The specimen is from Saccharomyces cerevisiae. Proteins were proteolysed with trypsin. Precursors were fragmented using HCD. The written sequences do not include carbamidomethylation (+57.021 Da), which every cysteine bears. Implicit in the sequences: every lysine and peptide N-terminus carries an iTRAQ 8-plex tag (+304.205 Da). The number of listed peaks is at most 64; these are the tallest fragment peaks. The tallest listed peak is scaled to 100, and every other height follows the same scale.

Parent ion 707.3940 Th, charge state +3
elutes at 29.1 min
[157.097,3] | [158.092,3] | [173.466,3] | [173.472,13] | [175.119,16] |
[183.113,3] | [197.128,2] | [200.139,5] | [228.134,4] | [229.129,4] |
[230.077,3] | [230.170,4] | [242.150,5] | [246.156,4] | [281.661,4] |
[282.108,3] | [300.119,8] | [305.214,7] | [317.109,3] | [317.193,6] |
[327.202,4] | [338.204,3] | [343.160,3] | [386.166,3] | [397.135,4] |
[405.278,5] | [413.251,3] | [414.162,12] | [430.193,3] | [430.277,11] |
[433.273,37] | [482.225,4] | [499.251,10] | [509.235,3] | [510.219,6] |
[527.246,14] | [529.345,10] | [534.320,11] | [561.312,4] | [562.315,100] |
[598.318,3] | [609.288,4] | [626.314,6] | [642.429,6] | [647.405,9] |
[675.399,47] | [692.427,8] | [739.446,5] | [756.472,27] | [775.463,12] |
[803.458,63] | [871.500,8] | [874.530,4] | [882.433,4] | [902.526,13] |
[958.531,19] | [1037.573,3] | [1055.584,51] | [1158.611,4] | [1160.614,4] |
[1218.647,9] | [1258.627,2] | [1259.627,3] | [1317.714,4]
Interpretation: QELQVYPSDNLVLAAR - 0.99
Modified residues: only the fixed ones | Calculated mass: 2119.1580 Da | Mass error: +1.0 ppm | Explained intensity: 85% | Bonds covered: 15 of 15 | Source protein: Periodic tryptophan protein 1 (PWP1, P21304) | Residues: 136-151 | Taxon: Saccharomyces cerevisiae | Order taken from the database: none
Fragment assignments:
- y1-NH3, 158.092
- y1, 175.119
- QV-CO internal, 200.139
- QV internal, 228.134
- y2-NH3, 229.129
- DN internal, 230.077
- LQ internal, 242.150
- y2, 246.156
- PSD-H2O internal, 282.108
- PSD internal, 300.119
- intact tag, 305.214
- SDN internal, 317.109
- y3, 317.193
- NLV internal, 327.202
- DNL internal, 343.160
- a1, 405.278
- y4-NH3, 413.251
- PSDN internal, 414.162
- SDNL internal, 430.193
- y4, 430.277
- b1, 433.273
- PSDNL internal, 527.246
- y5, 529.345
- a2, 534.320
- b2, 562.315
- PSDNLV internal, 626.314
- y6, 642.429
- a3, 647.405
- b3, 675.399
- y7-NH3, 739.446
- y7, 756.472
- a4, 775.463
- b4, 803.458
- y8, 871.500
- a5, 874.530
- b5, 902.526
- y9, 958.531
- y10-H2O, 1037.573
- y10, 1055.584
- y11, 1218.647
- y12, 1317.714